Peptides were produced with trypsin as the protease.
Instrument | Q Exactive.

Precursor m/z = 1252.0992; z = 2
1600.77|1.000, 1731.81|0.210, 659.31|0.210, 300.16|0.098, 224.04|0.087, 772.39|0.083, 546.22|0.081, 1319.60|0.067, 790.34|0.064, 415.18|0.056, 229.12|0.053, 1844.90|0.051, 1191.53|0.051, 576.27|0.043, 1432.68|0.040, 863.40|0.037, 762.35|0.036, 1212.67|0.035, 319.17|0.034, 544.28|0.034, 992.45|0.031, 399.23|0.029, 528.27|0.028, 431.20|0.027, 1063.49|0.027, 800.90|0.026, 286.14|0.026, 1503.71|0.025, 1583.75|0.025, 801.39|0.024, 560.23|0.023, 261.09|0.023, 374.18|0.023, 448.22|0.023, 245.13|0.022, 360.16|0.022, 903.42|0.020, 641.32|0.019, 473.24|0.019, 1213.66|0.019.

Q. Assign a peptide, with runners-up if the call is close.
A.
1. IDAVEMLMPALQQAETWQESGR 99%

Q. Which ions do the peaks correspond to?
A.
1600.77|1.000 y14, 1731.81|0.210 y15, 659.31|0.210 b6, 300.16|0.098 b3, 224.04|0.087 ?, 772.39|0.083 b7, 546.22|0.081 ?, 1319.60|0.067 y11, 790.34|0.064 ?, 415.18|0.056 internal DAVE, 229.12|0.053 b2, 1844.90|0.051 y16, 1191.53|0.051 y10, 576.27|0.043 y5, 1432.68|0.040 y12, 863.40|0.037 y7, 762.35|0.036 y6, 1212.67|0.035 ?, 319.17|0.034 y3, 544.28|0.034 ?, 992.45|0.031 y8, 399.23|0.029 b4, 528.27|0.028 b5, 431.20|0.027 y4-NH3, 1063.49|0.027 y9, 800.90|0.026 y14(2+), 286.14|0.026 internal DAV, 1503.71|0.025 y13, 1583.75|0.025 y14-NH3, 801.39|0.024 ?, 560.23|0.023 ?, 261.09|0.023 internal EM, 374.18|0.023 internal EML, 448.22|0.023 y4, 245.13|0.022 internal ML, 360.16|0.022 internal VEM, 903.42|0.020 b8, 641.32|0.019 ?, 473.24|0.019 internal VEML, 1213.66|0.019 ?.

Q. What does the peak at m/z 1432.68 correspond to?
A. Ion y12 is the peak at m/z 1432.68: the last 12 residues (LQQAETWQESGR), charge 1+.

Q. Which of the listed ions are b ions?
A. b2, b3, b4, b5, b6, b7 and b8.

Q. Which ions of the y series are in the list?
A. y3, y4, y5, y6, y7, y8, y9, y10, y11, y12, y13, y14, y15 and y16.